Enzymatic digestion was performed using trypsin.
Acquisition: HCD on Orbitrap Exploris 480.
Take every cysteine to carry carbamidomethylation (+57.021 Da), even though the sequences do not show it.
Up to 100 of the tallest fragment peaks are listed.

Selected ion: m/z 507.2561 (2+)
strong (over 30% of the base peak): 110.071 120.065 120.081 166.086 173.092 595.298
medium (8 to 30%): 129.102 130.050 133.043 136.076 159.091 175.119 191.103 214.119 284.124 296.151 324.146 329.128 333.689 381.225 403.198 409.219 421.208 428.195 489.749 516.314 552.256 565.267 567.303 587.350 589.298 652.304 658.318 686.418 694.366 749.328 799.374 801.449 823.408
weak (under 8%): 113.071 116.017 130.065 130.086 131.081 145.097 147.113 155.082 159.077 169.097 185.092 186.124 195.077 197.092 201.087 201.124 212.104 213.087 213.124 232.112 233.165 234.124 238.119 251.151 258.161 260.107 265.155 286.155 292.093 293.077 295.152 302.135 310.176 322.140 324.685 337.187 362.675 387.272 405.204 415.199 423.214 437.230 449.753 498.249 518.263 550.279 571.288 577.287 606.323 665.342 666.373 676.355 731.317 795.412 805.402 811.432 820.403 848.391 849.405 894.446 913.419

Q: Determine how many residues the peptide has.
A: The peptide has 9 residues.

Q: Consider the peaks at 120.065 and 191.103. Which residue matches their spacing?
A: Delta = 71.038; match: alanine (A) (residue mass 71.037).

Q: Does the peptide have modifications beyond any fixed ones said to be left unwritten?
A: No modification to report.

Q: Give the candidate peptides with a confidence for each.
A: GTIHWVEAT (confident, 99%)

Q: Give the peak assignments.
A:
imm(H): 110.07
y1+: 120.07
a2+: 131.08
b2+: 159.08
imm(W): 159.09
y2-H2O+: 173.09
y2+: 191.10
y3-H2O+: 302.14
y6-H2O++: 362.68
a4+: 381.23
b4+: 409.22
WVE internal: 415.20
HWV internal: 423.21
IHW internal: 437.23
parent-H2O++: 498.25
HWVE internal: 552.26
a5+: 567.30
b5-H2O+: 577.29
b5+: 595.30
a6+: 666.37
b6-H2O+: 676.36
b6+: 694.37
a7+: 795.41
b7-H2O+: 805.40
b7+: 823.41
b8+: 894.45

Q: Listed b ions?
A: b2, b4, b5, b6, b7 and b8.

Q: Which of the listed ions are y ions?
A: y1 and y2.

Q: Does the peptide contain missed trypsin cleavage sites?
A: The peptide contains none.